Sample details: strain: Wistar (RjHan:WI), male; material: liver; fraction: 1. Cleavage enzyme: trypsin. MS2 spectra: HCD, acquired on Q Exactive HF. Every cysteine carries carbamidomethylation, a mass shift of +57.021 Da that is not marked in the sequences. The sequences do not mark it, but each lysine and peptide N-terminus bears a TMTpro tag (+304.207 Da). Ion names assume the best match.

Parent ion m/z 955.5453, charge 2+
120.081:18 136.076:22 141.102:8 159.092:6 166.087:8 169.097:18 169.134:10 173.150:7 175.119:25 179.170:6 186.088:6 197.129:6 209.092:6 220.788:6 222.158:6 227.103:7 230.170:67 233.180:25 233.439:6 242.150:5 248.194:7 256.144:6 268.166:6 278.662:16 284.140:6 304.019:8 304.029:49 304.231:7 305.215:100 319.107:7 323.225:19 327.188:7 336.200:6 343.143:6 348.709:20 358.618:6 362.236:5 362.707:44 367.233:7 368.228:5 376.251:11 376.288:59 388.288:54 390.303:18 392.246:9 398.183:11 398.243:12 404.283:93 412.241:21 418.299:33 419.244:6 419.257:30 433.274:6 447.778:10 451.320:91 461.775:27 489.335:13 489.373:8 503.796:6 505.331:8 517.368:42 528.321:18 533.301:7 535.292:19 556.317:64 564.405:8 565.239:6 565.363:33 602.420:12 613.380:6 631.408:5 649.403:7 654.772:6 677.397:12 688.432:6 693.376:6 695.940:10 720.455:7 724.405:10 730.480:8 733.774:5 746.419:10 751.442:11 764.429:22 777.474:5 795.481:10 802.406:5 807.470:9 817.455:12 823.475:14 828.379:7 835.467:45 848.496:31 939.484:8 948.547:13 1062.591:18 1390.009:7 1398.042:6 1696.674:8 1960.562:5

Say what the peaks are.
159.092  immonium W
305.215  whole tag
319.107  internal-CSA
376.288  a1
398.183  internal-NPW
404.283  b1
451.320  y1
489.373  a2
517.368  b2
565.363  y2
649.403  a3
677.397  b3
746.419  b4-H2O
751.442  y3
764.429  b4
807.470  a5
817.455  b5-H2O
835.467  b5
848.496  y4
948.547  b6
1062.591  b7

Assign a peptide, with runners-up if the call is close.
VLCSALNPWNK
How sure: 99%
Also possible: n/a